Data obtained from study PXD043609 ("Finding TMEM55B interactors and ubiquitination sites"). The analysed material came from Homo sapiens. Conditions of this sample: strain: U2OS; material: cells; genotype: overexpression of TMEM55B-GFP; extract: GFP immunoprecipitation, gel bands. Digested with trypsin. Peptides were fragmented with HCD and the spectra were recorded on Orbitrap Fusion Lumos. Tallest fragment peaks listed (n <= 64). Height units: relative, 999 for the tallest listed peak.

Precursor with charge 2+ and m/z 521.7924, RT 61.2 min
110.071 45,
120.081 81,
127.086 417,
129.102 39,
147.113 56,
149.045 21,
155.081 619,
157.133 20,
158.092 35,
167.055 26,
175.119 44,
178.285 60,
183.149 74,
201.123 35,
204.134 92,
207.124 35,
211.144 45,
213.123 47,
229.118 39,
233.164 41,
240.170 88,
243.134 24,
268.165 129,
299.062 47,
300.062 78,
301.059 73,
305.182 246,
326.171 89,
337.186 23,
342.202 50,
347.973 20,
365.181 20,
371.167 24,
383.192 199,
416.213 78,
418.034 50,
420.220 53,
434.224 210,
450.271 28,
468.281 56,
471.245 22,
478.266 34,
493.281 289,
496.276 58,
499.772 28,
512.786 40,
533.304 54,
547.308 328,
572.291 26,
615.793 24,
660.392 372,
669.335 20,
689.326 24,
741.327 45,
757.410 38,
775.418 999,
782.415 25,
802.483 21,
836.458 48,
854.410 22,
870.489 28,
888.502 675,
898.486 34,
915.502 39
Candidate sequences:
#1 GPLDLIETGK (0.99)
Formula: C46H79N11O16; Mass error: -0.4 ppm; Backbone bonds with an ion: 9 of 9; Protein: Pleckstrin homology-like domain family B member 1 (PHLDB1, Q86UU1); Residues: 22-31
Fragment matches: 127.086: a(2)+ | 129.102: y(1)-H2O+ | 147.113: y(1)+ | 155.081: b(2)+ | 183.149: PL-CO internal | 201.123: LD-CO internal | 204.134: y(2)+ | 211.144: PL internal | 229.118: LD internal | 240.170: a(3)+ | 243.134: IE internal | 268.165: b(3)+ | 305.182: y(3)+ | 326.171: PLD internal | 342.202: LDL internal | 365.181: b(4)-H2O+ | 383.192: b(4)+ | 416.213: y(4)-H2O+ | 434.224: y(4)+ | 468.281: a(5)+ | 471.245: DLIE internal | 478.266: b(5)-H2O+ | 493.281: y(9)++ | 496.276: b(5)+ | 512.786: precursor-H2O++ | 547.308: y(5)+ | 660.392: y(6)+ | 757.410: y(7)-H2O+ | 775.418: y(7)+ | 870.489: y(8)-H2O+ | 888.502: y(8)+